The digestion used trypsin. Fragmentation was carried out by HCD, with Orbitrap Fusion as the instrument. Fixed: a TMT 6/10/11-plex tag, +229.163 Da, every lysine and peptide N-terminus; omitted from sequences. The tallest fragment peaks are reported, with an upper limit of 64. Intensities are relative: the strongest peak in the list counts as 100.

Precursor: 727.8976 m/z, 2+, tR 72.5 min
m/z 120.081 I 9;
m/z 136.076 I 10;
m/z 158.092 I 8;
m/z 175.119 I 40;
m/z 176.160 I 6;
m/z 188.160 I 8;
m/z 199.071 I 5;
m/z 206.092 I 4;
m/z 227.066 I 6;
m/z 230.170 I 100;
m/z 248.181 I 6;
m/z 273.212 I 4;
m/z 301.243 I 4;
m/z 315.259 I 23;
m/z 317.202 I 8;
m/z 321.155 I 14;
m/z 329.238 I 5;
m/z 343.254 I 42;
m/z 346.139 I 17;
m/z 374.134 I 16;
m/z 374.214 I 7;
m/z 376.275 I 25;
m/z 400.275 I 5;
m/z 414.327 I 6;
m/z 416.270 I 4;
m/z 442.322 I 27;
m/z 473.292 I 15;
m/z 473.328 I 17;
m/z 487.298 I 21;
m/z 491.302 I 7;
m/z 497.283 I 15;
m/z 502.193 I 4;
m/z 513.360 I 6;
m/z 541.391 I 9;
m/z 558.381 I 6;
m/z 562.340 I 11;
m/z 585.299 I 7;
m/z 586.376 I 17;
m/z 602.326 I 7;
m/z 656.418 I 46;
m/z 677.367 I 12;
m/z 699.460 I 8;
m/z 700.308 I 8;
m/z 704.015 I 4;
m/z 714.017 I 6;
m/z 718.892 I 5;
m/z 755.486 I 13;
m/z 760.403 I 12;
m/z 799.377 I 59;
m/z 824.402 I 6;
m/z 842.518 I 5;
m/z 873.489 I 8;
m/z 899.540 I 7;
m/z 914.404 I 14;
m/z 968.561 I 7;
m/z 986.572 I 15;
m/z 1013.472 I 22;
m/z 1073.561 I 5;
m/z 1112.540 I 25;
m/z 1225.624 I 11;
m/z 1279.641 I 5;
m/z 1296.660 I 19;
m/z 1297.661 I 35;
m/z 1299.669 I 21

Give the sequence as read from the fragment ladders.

A neutral mass of 1453.781 Da follows from the precursor at m/z 727.8976 with charge 2+.

y series read C-terminus first; origin at water plus a proton (19.018):
y1 175.119: +156.101 = R
y? 700.308: +525.189 = a gap that this step does not resolve
y? 799.377: +99.069 = V
y? 914.404: +115.027 = D
y? 1013.472: +99.068 = V
y? 1112.540: +99.068 = V
Beyond the last y ion, up to the whole peptide (MH+): 342.25 = L/I with the terminal +229.16

For the b series, read from the N-terminus and start from a proton (1.007):
b1 343.254: +342.247 = L/I with the terminal +229.16
b2 442.322: +99.068 = V
b3 541.391: +99.069 = V
b4 656.418: +115.027 = D
b5 755.486: +99.068 = V
b6 842.518: +87.032 = S
b7 899.540: +57.022 = G
b8 986.572: +87.032 = S
From the last b ion to the whole peptide (MH+ - H2O): 450.21 = a gap that this step does not resolve

b 986.572 plus y 175.119 differs from the neutral mass plus two protons by 294.10 = maybe F + M(+15.99), or M + Y; order not shown

What the steps support is LVVDVSGS<gap 294.10>R; they leave the rest open. L = Leu or Ile.

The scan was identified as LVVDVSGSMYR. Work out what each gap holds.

294.10: MY, 294.104 by calculation
Its calculated mass is 1453.780 Da, and the precursor gives 1453.781.

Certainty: almost certain, 99%
Ions assigned: Y immonium 136.076, y1-NH3+ 158.092, y1+ 175.119, cleaved tag 230.170, a1+ 315.259, y2-NH3+ 321.155, b1+ 343.254, a2+ 414.327, b2+ 442.322, b3+ 541.391, b4+ 656.418, y6+ 700.308, p-H2O++ 718.892, b5+ 755.486, y7+ 799.377, b6+ 842.518, b7+ 899.540, y8+ 914.404, b8-H2O+ 968.561, b8+ 986.572, y9+ 1013.472, y10+ 1112.540